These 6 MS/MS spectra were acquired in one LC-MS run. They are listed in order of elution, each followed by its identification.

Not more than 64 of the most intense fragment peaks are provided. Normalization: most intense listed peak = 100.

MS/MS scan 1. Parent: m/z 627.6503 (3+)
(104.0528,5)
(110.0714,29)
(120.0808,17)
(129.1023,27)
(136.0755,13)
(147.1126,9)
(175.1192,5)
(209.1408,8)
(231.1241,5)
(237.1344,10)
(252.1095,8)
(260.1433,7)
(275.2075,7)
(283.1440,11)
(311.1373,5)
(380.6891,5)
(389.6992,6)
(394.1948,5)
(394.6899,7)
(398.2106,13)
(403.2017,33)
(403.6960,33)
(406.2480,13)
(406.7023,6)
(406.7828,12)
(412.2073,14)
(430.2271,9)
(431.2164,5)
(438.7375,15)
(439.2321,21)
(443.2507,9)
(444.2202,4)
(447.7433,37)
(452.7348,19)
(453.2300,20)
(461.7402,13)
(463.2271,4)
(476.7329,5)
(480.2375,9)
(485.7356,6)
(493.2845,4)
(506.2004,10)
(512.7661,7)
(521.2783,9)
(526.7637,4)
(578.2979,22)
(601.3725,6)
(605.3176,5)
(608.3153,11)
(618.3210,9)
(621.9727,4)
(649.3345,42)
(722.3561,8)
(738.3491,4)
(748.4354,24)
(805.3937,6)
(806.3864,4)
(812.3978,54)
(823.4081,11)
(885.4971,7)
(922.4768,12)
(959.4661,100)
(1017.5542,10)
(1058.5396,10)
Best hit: HNKIDNTVFYAGDMKK 99%
Backbone bonds with an ion: 13 of 15 | Species: Cellulophaga lytica
Annotation:
(104.0528,5) Imm-M
(110.0714,29) Imm-H
(120.0808,17) Imm-F
(129.1023,27) y1-H2O
(136.0755,13) Imm-Y
(147.1126,9) y1
(175.1192,5) ?
(209.1408,8) ?
(231.1241,5) ?
(237.1344,10) ?
(252.1095,8) b2
(260.1433,7) int. MK
(275.2075,7) y2
(283.1440,11) int. FY-CO
(311.1373,5) int. FY
(380.6891,5) ?
(389.6992,6) ?
(394.1948,5) ?
(394.6899,7) ?
(398.2106,13) ?
(403.2017,33) b7-H2O++
(403.6960,33) b7-NH3++
(406.2480,13) y3
(406.7023,6) y7++
(406.7828,12) ?
(412.2073,14) b7++
(430.2271,9) ?
(431.2164,5) ?
(438.7375,15) ?
(439.2321,21) ?
(443.2507,9) ?
(444.2202,4) ?
(447.7433,37) ?
(452.7348,19) b8-H2O++
(453.2300,20) b8-NH3++
(461.7402,13) b8++
(463.2271,4) ?
(476.7329,5) ?
(480.2375,9) y8++
(485.7356,6) ?
(493.2845,4) b4
(506.2004,10) ?
(512.7661,7) ?
(521.2783,9) y4
(526.7637,4) b9-NH3++
(578.2979,22) y5
(601.3725,6) ?
(605.3176,5) ?
(608.3153,11) b5
(618.3210,9) ?
(621.9727,4) p-NH3+++
(649.3345,42) y6
(722.3561,8) b6
(738.3491,4) b13++
(748.4354,24) ?
(805.3937,6) b7-H2O
(806.3864,4) b7-NH3
(812.3978,54) y7
(823.4081,11) b7
(885.4971,7) ?
(922.4768,12) b8
(959.4661,100) y8
(1017.5542,10) ?
(1058.5396,10) y9

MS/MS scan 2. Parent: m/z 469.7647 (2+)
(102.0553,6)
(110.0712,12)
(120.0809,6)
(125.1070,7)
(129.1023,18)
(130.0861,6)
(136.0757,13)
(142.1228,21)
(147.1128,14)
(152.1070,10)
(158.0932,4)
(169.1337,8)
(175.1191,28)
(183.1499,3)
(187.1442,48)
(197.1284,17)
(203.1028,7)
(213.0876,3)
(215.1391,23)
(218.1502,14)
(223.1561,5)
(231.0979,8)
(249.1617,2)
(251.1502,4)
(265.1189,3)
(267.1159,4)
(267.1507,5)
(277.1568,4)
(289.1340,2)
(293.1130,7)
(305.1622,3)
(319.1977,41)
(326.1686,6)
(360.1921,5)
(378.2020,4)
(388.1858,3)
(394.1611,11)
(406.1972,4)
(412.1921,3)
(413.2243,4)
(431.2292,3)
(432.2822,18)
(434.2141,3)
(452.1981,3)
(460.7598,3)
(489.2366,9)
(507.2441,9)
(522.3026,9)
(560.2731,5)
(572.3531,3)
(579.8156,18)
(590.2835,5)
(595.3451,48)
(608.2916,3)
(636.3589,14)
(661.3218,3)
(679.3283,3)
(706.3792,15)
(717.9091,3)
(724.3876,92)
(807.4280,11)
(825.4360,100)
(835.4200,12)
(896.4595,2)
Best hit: LTEYLTAK 99%
Backbone bonds with an ion: 7 of 7 | Species: Cellulophaga lytica
Annotation:
(102.0553,6) Imm-E
(110.0712,12) ?
(120.0809,6) ?
(125.1070,7) ?
(129.1023,18) y1-H2O
(130.0861,6) y1-NH3
(136.0757,13) Imm-Y
(142.1228,21) ?
(147.1128,14) y1
(152.1070,10) ?
(158.0932,4) ?
(169.1337,8) ?
(175.1191,28) ?
(183.1499,3) ?
(187.1442,48) a2
(197.1284,17) b2-H2O
(203.1028,7) int. TE-CO
(213.0876,3) int. TE-H2O
(215.1391,23) b2
(218.1502,14) y2
(223.1561,5) ?
(231.0979,8) int. TE
(249.1617,2) int. YL-CO
(251.1502,4) ?
(265.1189,3) int. EY-CO
(267.1159,4) ?
(267.1507,5) ?
(277.1568,4) int. YL
(289.1340,2) ?
(293.1130,7) int. EY
(305.1622,3) ?
(319.1977,41) y3
(326.1686,6) b3-H2O
(360.1921,5) int. YLT-H2O
(378.2020,4) int. YLT
(388.1858,3) int. EYL-H2O
(394.1611,11) int. TEY
(406.1972,4) int. EYL
(412.1921,3) ?
(413.2243,4) y7++
(431.2292,3) ?
(432.2822,18) y4
(434.2141,3) ?
(452.1981,3) ?
(460.7598,3) p-H2O++
(489.2366,9) b4-H2O
(507.2441,9) b4
(522.3026,9) ?
(560.2731,5) ?
(572.3531,3) ?
(579.8156,18) ?
(590.2835,5) ?
(595.3451,48) y5
(608.2916,3) ?
(636.3589,14) ?
(661.3218,3) ?
(679.3283,3) ?
(706.3792,15) y6-H2O
(717.9091,3) ?
(724.3876,92) y6
(807.4280,11) y7-H2O
(825.4360,100) y7
(835.4200,12) ?
(896.4595,2) ?

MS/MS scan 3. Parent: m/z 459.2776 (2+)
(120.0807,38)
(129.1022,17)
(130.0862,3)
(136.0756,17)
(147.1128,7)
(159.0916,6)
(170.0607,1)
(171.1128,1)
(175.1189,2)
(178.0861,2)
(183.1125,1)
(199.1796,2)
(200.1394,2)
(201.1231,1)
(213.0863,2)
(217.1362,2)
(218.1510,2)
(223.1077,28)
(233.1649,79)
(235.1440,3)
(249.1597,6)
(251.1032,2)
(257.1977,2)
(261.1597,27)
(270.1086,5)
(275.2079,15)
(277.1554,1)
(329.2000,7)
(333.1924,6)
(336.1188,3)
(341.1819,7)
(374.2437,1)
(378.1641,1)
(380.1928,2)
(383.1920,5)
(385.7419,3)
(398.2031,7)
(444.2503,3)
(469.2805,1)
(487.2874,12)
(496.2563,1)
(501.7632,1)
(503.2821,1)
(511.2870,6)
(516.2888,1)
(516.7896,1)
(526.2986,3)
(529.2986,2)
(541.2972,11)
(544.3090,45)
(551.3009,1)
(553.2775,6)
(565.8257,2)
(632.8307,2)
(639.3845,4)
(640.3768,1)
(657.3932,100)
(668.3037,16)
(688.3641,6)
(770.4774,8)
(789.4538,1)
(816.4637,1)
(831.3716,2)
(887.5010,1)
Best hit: KKSAEINK 99%
Backbone bonds with an ion: 6 of 7 | Species: Cellulophaga lytica
Annotation:
(120.0807,38) ?
(129.1022,17) y1-H2O
(130.0862,3) y1-NH3
(136.0756,17) ?
(147.1128,7) y1
(159.0916,6) ?
(170.0607,1) ?
(171.1128,1) ?
(175.1189,2) ?
(178.0861,2) ?
(183.1125,1) ?
(199.1796,2) ?
(200.1394,2) ?
(201.1231,1) ?
(213.0863,2) ?
(217.1362,2) ?
(218.1510,2) ?
(223.1077,28) ?
(233.1649,79) ?
(235.1440,3) ?
(249.1597,6) ?
(251.1032,2) ?
(257.1977,2) b2
(261.1597,27) ?
(270.1086,5) ?
(275.2079,15) ?
(277.1554,1) ?
(329.2000,7) b6++
(333.1924,6) ?
(336.1188,3) ?
(341.1819,7) ?
(374.2437,1) y3
(378.1641,1) ?
(380.1928,2) ?
(383.1920,5) ?
(385.7419,3) ?
(398.2031,7) ?
(444.2503,3) ?
(469.2805,1) ?
(487.2874,12) ?
(496.2563,1) ?
(501.7632,1) ?
(503.2821,1) y4
(511.2870,6) ?
(516.2888,1) ?
(516.7896,1) ?
(526.2986,3) b5-H2O
(529.2986,2) ?
(541.2972,11) ?
(544.3090,45) b5
(551.3009,1) ?
(553.2775,6) ?
(565.8257,2) ?
(632.8307,2) ?
(639.3845,4) b6-H2O
(640.3768,1) ?
(657.3932,100) b6
(668.3037,16) ?
(688.3641,6) ?
(770.4774,8) ?
(789.4538,1) y7
(816.4637,1) ?
(831.3716,2) ?
(887.5010,1) ?
Apparently also in the isolation window: LYVDAKFPPEAK (3+), giving y2 = 218.15, b2 = 277.16, y5 = 541.30, y6 = 688.36, y7 = 816.46, y8 = 887.50

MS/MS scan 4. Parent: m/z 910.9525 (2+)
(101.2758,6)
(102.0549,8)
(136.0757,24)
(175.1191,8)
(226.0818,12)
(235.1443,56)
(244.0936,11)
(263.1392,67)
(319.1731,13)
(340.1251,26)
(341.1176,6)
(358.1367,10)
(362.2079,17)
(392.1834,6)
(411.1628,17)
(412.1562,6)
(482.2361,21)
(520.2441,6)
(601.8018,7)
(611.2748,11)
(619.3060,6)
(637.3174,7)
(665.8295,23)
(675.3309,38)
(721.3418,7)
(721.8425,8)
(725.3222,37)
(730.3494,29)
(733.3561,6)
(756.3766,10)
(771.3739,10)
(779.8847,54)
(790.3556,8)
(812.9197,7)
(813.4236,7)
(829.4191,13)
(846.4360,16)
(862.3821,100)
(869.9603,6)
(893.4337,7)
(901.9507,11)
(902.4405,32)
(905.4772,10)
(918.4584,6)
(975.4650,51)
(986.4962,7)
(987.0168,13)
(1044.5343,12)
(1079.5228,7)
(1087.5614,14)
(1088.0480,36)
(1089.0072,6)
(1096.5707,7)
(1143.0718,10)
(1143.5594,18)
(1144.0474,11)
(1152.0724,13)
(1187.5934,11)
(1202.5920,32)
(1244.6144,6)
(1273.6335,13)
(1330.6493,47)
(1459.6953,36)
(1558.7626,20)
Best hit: YVVEGANLIHNEYGSR 99%
Backbone bonds with an ion: 14 of 15 | Species: Cellulophaga lytica
Annotation:
(101.2758,6) ?
(102.0549,8) Imm-E
(136.0757,24) Imm-Y
(175.1191,8) y1
(226.0818,12) int. NE-H2O
(235.1443,56) a2
(244.0936,11) int. NE
(263.1392,67) b2
(319.1731,13) y3
(340.1251,26) ?
(341.1176,6) ?
(358.1367,10) ?
(362.2079,17) b3
(392.1834,6) ?
(411.1628,17) ?
(412.1562,6) ?
(482.2361,21) y4
(520.2441,6) ?
(601.8018,7) y10++
(611.2748,11) y5
(619.3060,6) b6
(637.3174,7) y11++
(665.8295,23) y12++
(675.3309,38) ?
(721.3418,7) y13-H2O++
(721.8425,8) y13-NH3++
(725.3222,37) y6
(730.3494,29) y13++
(733.3561,6) b7
(756.3766,10) ?
(771.3739,10) b14-H2O++
(779.8847,54) y14++
(790.3556,8) ?
(812.9197,7) ?
(813.4236,7) ?
(829.4191,13) y15++
(846.4360,16) b8
(862.3821,100) y7
(869.9603,6) ?
(893.4337,7) ?
(901.9507,11) p-H2O++
(902.4405,32) p-NH3++
(905.4772,10) ?
(918.4584,6) ?
(975.4650,51) y8
(986.4962,7) ?
(987.0168,13) ?
(1044.5343,12) ?
(1079.5228,7) ?
(1087.5614,14) ?
(1088.0480,36) ?
(1089.0072,6) ?
(1096.5707,7) b10
(1143.0718,10) ?
(1143.5594,18) ?
(1144.0474,11) ?
(1152.0724,13) ?
(1187.5934,11) ?
(1202.5920,32) y10
(1244.6144,6) ?
(1273.6335,13) y11
(1330.6493,47) y12
(1459.6953,36) y13
(1558.7626,20) y14

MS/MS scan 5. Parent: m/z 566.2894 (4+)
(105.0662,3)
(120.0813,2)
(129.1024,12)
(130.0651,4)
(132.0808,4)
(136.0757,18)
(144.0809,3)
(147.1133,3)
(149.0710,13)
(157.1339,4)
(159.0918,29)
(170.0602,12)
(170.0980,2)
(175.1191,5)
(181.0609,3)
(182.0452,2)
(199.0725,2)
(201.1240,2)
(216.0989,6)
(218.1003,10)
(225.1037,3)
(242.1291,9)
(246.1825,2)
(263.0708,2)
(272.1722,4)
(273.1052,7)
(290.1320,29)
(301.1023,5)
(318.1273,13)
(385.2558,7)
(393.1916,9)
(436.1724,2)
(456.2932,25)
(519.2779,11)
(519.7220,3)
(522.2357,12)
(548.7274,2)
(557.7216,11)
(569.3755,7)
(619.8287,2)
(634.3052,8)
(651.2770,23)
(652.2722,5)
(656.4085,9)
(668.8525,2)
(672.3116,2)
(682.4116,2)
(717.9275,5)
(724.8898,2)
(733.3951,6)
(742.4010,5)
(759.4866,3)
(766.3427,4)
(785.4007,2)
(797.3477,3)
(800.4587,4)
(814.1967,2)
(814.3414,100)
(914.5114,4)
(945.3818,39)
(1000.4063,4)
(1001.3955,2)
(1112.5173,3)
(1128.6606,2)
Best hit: ALKYYNELKDINYDGSEVK 90%
Backbone bonds with an ion: 6 of 18 | Species: Cellulophaga lytica
Annotation:
(105.0662,3) ?
(120.0813,2) ?
(129.1024,12) y1-H2O
(130.0651,4) ?
(132.0808,4) ?
(136.0757,18) Imm-Y
(144.0809,3) ?
(147.1133,3) y1
(149.0710,13) ?
(157.1339,4) a2
(159.0918,29) ?
(170.0602,12) ?
(170.0980,2) ?
(175.1191,5) ?
(181.0609,3) ?
(182.0452,2) ?
(199.0725,2) ?
(201.1240,2) ?
(216.0989,6) ?
(218.1003,10) ?
(225.1037,3) ?
(242.1291,9) ?
(246.1825,2) y2
(263.0708,2) ?
(272.1722,4) ?
(273.1052,7) ?
(290.1320,29) ?
(301.1023,5) ?
(318.1273,13) ?
(385.2558,7) ?
(393.1916,9) ?
(436.1724,2) ?
(456.2932,25) ?
(519.2779,11) y5
(519.7220,3) ?
(522.2357,12) ?
(548.7274,2) ?
(557.7216,11) ?
(569.3755,7) ?
(619.8287,2) b10++
(634.3052,8) y6
(651.2770,23) ?
(652.2722,5) ?
(656.4085,9) ?
(668.8525,2) ?
(672.3116,2) ?
(682.4116,2) ?
(717.9275,5) ?
(724.8898,2) ?
(733.3951,6) b12++
(742.4010,5) ?
(759.4866,3) ?
(766.3427,4) ?
(785.4007,2) ?
(797.3477,3) ?
(800.4587,4) ?
(814.1967,2) ?
(814.3414,100) ?
(914.5114,4) ?
(945.3818,39) ?
(1000.4063,4) ?
(1001.3955,2) ?
(1112.5173,3) ?
(1128.6606,2) ?
Apparently also in the isolation window: SQFAHTLNGSSLALPR (3+), giving y1 = 175.12, b2 = 216.10, y2 = 272.17, y3 = 385.26, y4 = 456.29, y5 = 569.38, y6 = 656.41, b6 = 672.31, b7 = 785.40, y9 = 914.51

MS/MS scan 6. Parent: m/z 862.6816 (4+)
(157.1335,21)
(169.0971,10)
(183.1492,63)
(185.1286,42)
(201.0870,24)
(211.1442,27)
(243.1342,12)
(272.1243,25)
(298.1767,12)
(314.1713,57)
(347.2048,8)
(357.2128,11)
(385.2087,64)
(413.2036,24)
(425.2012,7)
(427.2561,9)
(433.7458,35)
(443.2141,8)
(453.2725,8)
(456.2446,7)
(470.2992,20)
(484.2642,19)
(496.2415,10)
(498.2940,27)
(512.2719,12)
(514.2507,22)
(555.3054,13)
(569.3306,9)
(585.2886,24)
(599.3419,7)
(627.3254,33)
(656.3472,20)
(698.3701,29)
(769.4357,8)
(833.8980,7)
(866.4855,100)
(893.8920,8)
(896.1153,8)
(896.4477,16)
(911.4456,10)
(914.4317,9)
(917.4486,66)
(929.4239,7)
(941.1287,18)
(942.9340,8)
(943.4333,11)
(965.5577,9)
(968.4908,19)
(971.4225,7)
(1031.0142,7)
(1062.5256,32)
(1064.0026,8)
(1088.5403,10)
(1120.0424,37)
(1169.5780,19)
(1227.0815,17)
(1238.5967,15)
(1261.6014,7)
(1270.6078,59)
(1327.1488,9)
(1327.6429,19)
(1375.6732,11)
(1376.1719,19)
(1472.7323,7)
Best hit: LAEALEAPISDVDGMVIGGHSDTGM[Oxidation]VPLTAHATR 99%
Backbone bonds with an ion: 22 of 33 | Species: Cellulophaga lytica
Annotation:
(157.1335,21) a2
(169.0971,10) int. AP
(183.1492,63) int. PI-CO
(185.1286,42) b2
(201.0870,24) int. AE
(211.1442,27) int. PI
(243.1342,12) int. LE
(272.1243,25) int. AEA
(298.1767,12) int. PIS
(314.1713,57) b3
(347.2048,8) y3
(357.2128,11) a4
(385.2087,64) b4
(413.2036,24) int. PISD
(425.2012,7) ?
(427.2561,9) ?
(433.7458,35) y8++
(443.2141,8) int. EALE
(453.2725,8) ?
(456.2446,7) ?
(470.2992,20) a5
(484.2642,19) y4
(496.2415,10) ?
(498.2940,27) b5
(512.2719,12) int. PISDV
(514.2507,22) ?
(555.3054,13) y5
(569.3306,9) ?
(585.2886,24) ?
(599.3419,7) ?
(627.3254,33) ?
(656.3472,20) y6
(698.3701,29) b7
(769.4357,8) y7
(833.8980,7) y16++
(866.4855,100) y8
(893.8920,8) ?
(896.1153,8) ?
(896.4477,16) ?
(911.4456,10) ?
(914.4317,9) ?
(917.4486,66) y27+++
(929.4239,7) ?
(941.1287,18) y28+++
(942.9340,8) ?
(943.4333,11) ?
(965.5577,9) y9
(968.4908,19) y19++
(971.4225,7) ?
(1031.0142,7) ?
(1062.5256,32) y21++
(1064.0026,8) ?
(1088.5403,10) y32+++
(1120.0424,37) y22++
(1169.5780,19) y23++
(1227.0815,17) y24++
(1238.5967,15) y25-CH4SO++
(1261.6014,7) y25-H2O++
(1270.6078,59) y25++
(1327.1488,9) y26++
(1327.6429,19) y26++ isotope
(1375.6732,11) y27++
(1376.1719,19) y27++ isotope
(1472.7323,7) y14

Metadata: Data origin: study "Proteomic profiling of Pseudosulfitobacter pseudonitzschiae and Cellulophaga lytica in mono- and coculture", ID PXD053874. Species in the dataset: Cellulophaga lytica and Pseudosulfitobacter pseudonitzschiae. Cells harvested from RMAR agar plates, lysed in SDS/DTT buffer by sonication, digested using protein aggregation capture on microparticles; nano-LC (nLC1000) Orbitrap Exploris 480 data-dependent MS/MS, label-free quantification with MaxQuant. Sample conditions: material: cells from agar colonies; medium: RMAR agar (1.2% agar). The peptides result from digestion with trypsin. Instrument: Orbitrap Exploris 480, HCD.